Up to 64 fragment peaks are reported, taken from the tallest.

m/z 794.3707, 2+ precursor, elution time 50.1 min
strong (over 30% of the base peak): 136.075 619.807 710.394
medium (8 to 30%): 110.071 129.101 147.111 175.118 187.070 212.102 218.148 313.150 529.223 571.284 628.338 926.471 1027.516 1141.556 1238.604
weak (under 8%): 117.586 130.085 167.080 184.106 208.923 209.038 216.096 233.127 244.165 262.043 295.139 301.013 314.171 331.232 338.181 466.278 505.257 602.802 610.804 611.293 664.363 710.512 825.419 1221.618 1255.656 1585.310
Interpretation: ADYPNTTDPFKYR
How sure: very high
Mods: none
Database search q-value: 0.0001
Protein match: Cyanate hydratase (cynS, A0A0K2GAS4)
Residues: 74-86
Taxon: Nitrospira moscoviensis
Fragment annotation: y1 = 175.118, y2 = 338.181, y3 = 466.278, y5 = 710.394, y6 = 825.419, y7 = 926.471, y8 = 1027.516, y9 = 1141.556, y9 2+ = 571.284, y10 = 1238.604, y10 2+ = 619.807, b2 = 187.070, y8-H2O 2+ = 505.257, y10-H2O 2+ = 610.804, y10-NH3 2+ = 611.293, int. PN-CO = 184.106, int. PN = 212.102, int. NT = 216.096, int. PNT-H2O = 295.139, int. PNT = 313.150, int. PNTTD = 529.223, Imm-Y = 136.075

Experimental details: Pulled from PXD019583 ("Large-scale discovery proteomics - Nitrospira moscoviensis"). The sample comes from Nitrospira moscoviensis. Sample conditions: run type: fraction series; strain: M-1; genome: NZ_CP011801.1; material: cells; medium: NOB mineral salts medium with nitrite; setting: membrane bioreactor, steady state; extract: soluble protein fraction, high pH reversed-phase fractionated; fraction: high pH fraction 4. The proteins had been digested by trypsin. Measurements were performed with Q Exactive as the instrument.